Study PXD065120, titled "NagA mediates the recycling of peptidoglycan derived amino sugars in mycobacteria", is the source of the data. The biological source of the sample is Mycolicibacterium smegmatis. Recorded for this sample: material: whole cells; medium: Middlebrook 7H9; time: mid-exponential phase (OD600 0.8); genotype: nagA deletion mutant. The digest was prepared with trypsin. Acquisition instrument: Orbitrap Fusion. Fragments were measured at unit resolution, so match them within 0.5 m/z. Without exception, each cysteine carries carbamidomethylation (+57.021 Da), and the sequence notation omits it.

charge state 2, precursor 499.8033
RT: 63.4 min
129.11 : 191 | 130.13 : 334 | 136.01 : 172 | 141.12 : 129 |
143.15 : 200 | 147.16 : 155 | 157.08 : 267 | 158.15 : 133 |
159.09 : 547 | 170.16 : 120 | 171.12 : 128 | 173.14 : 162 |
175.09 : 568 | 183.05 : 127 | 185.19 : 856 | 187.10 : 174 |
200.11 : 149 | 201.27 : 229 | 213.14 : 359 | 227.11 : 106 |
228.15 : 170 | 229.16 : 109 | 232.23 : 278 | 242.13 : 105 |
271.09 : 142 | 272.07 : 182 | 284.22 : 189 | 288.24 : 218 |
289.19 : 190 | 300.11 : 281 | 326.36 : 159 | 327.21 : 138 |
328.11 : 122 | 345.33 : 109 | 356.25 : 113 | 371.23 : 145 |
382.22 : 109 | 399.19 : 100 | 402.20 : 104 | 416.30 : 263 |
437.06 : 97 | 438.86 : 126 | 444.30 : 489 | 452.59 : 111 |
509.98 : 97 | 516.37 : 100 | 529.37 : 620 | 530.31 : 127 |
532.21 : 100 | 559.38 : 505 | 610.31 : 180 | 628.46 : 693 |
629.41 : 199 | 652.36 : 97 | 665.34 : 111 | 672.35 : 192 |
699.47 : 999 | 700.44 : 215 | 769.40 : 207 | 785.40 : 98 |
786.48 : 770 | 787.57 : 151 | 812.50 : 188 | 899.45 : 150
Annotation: y1 (175.09), y2 (288.24), y3 (416.30), y4 (529.37), y5 (628.46), y6 (699.47), y7 (812.50), b2 (187.10), b3 (300.11), b4 (371.23), a2 (159.09), y4 isotope (530.31), y5 isotope (629.41), y6 isotope (700.44)
Suggested sequence: ADIAVLQLR (0.99)
Formula: C44H79N13O13; Monoisotopic mass: 997.5920 Da; Matched intensity: 35%; Backbone bonds with an ion: 7 of 8; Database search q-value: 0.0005; Observed mass: 997.592 Da